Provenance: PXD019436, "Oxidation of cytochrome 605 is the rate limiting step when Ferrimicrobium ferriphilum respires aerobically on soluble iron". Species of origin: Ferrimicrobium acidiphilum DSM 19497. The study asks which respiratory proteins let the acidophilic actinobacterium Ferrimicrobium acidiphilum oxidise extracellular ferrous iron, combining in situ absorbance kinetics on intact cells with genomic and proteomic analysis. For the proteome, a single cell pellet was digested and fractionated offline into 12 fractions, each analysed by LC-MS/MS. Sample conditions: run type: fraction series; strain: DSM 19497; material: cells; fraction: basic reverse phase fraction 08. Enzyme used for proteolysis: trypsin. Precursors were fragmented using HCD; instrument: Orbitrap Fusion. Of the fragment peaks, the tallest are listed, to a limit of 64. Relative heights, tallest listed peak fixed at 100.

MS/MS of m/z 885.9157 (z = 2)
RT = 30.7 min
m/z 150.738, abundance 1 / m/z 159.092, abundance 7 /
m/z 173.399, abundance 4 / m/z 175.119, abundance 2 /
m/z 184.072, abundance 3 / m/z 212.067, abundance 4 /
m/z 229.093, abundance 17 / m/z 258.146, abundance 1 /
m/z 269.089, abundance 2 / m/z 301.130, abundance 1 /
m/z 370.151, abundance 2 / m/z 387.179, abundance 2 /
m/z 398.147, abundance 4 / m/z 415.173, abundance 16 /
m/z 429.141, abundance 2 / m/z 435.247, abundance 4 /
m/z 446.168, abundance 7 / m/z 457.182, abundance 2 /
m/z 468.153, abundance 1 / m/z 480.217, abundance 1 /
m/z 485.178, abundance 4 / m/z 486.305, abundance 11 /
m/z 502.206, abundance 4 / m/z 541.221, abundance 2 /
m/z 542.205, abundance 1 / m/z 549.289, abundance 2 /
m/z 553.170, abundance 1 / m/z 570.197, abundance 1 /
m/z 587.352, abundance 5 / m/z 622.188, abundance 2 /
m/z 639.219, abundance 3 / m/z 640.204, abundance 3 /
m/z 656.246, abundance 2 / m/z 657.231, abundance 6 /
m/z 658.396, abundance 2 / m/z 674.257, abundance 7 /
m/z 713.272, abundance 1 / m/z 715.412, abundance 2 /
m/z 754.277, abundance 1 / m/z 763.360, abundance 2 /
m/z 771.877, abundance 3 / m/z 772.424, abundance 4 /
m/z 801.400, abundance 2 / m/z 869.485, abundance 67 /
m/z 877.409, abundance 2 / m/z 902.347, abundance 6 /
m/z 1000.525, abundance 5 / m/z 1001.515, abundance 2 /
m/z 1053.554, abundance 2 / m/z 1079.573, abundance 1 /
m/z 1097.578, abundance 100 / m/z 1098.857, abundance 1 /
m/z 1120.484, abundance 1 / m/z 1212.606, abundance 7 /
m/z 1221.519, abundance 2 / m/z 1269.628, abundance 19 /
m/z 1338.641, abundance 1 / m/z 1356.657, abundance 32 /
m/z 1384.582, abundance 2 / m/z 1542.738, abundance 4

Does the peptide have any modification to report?
The answer is no.

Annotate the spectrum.
175.119  y1 +R
486.305  y4 +PTL
587.352  y5 +T
658.396  y6 +A
715.412  y7 +G
869.485  y9 +PG
435.247  y9++
1000.525  y10 +M
1097.578  y11 +P
549.289  y11++
1212.606  y12 +D
1269.628  y13 +G
1356.657  y14 +S
1542.738  y15 +W
771.877  y15++
229.093  b2 +NN
415.173  b3 +W
502.206  b4 +S
674.257  b6 +GD
902.347  b8 +PM
1079.573  y11-H2O
1338.641  y14-H2O
763.360  y15-NH3++
212.067  b2-NH3
398.147  b3-NH3
485.178  b4-NH3
541.221  b5-H2O
542.205  b5-NH3
656.246  b6-H2O
657.231  b6-NH3
754.277  b7-NH3
387.179  a3
877.409  prec-NH3++
301.130  internal NW
446.168  internal WSGD
159.092  imm(W)

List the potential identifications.
NNWSGDPMPGGATPTLR [near certain]

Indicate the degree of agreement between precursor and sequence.
Expected m/z 885.9150; deviation +0.8 ppm.

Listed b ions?
b2, b3, b4, b6 and b8.